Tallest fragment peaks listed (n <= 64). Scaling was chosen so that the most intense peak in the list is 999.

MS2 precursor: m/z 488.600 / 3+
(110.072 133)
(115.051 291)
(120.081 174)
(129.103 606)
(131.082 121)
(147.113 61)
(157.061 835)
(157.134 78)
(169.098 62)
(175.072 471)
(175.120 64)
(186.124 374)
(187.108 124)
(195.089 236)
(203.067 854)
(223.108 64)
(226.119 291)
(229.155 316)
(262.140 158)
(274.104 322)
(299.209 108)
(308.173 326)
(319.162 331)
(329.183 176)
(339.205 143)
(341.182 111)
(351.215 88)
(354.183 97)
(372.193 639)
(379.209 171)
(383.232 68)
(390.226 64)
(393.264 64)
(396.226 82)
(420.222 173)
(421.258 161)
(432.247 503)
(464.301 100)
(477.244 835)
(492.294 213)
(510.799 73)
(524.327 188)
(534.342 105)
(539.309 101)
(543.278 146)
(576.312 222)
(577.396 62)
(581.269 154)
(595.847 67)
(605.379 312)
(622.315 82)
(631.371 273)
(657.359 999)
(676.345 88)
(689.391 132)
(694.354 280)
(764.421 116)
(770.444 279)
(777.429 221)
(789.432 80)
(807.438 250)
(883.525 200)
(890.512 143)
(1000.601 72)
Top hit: SDALGHILPQLGKD
ID confidence: high
Modified residues: none; Bond coverage: 10 of 13; From protein: Phosphatidate phosphatase LPIN3 (LPIN3, Q9BQK8); Protein positions: 652-665; Organism: Homo sapiens; Neutral mass: 1462.778 Da
Peaks accounted for: y2 at 262.140, y3 at 319.162, y4 at 432.247, y6 at 657.359, y6^2 at 329.183, y7 at 770.444, y8 at 883.525, y9^2 at 510.799, y10^2 at 539.309, y11^2 at 595.847, y12^2 at 631.371, b2 at 203.067, b3 at 274.104, b6 at 581.269, b7 at 694.354, b8 at 807.438, y5-17 at 543.278, b7-18 at 676.345, b8-18 at 789.432, a2 at 175.072, int. GK at 186.124, int. GH at 195.089, int. PQ at 226.119, int. LGK at 299.209, int. LGH at 308.173, int. LPQ at 339.205, int. ALGH at 379.209, int. PQLG at 396.226, int. LGHI at 421.258, immonium H at 110.072

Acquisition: organism=Homo sapiens. Fragmentation by HCD.